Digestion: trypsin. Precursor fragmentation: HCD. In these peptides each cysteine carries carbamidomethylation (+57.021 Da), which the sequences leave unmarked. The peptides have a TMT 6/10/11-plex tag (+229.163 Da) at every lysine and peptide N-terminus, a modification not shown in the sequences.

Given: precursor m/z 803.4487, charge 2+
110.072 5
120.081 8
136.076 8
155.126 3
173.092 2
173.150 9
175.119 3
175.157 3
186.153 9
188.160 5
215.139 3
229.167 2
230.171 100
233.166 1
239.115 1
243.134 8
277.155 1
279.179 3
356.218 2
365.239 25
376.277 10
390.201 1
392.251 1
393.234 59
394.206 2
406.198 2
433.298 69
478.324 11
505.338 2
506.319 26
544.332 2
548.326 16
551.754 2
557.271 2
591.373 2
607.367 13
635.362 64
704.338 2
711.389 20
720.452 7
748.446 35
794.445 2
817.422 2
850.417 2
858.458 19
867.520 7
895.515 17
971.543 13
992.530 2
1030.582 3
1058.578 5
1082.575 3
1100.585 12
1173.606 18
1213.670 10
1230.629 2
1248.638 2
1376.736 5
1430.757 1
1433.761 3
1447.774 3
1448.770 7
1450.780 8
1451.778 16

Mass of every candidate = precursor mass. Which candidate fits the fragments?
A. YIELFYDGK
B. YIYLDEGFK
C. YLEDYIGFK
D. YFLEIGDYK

A (YIELFYDGK). Matching the b and y ions to the spectrum gives 16 for A, 6 for B, 8 for C and 6 for D.

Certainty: confident
Fragment annotation: y1 (376.28), y2 (433.30), y3 (548.33), y4 (711.39), y5 (858.46), y6 (971.54), y7 (1100.59), y8 (1213.67), b1 (393.23), b2 (506.32), b3 (635.36), b4 (748.45), b5 (895.52), b6 (1058.58), b7 (1173.61), b8 (1230.63), y7-H2O (1082.58), a1 (365.24), a2 (478.32), a3 (607.37), a4 (720.45), a5 (867.52), a6 (1030.58), prec-H2O^2 (794.45), IE-CO internal (215.14), IE internal (243.13), IEL internal (356.22), ELF internal (390.20), immonium F (120.08), immonium Y (136.08), intact tag (230.17)